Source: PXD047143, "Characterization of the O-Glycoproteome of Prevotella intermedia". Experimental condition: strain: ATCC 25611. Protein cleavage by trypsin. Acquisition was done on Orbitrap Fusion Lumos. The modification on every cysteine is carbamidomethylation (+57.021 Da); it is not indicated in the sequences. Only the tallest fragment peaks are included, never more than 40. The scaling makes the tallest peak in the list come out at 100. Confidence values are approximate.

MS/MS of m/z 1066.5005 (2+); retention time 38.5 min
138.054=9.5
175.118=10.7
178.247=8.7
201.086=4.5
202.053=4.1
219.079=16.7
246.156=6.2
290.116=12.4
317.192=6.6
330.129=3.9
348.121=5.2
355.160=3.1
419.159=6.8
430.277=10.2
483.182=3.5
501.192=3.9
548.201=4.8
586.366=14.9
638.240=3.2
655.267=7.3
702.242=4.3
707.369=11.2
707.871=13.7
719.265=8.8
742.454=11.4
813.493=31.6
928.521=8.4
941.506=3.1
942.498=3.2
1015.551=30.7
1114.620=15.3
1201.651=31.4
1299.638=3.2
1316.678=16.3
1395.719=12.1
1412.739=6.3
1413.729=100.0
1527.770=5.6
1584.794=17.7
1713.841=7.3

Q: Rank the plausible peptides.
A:
  AM[Oxidation]AEEGNPN[Deamidated]SVSDAGVGVLAAR (firm)

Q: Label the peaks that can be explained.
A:
y(1)	175.118
int AE	201.086
b(2)	219.079
y(2)	246.156
b(3)	290.116
y(3)	317.192
int AEE	330.129
int M[Oxidation]AE	348.121
b(4)-CH4SO	355.160
b(4)	419.159
y(4)	430.277
b(5)	548.201
y(6)	586.366
b(7)-CH4SO	655.267
b(7)-NH3	702.242
y(15)++	707.369
y(15)++ isotope	707.871
b(7)	719.265
y(8)	742.454
y(9)	813.493
y(10)	928.521
y(11)	1015.551
y(12)	1114.620
y(13)	1201.651
y(14)	1316.678
y(15)-H2O	1395.719
y(15)	1413.729
y(16)	1527.770
y(17)	1584.794
y(18)	1713.841

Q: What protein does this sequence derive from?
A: Formimidoyltransferase-cyclodeaminase (PI172_0874, A0AAD1F717), residues 504 to 525 (shared; other genes: 2).

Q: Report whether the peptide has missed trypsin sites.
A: None were missed.

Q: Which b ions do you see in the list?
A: b2, b3, b4, b5 and b7.

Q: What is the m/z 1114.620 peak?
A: The signal at m/z 1114.620 is annotated y(12): the last 12 residues (VSDAGVGVLAAR), charge 1+.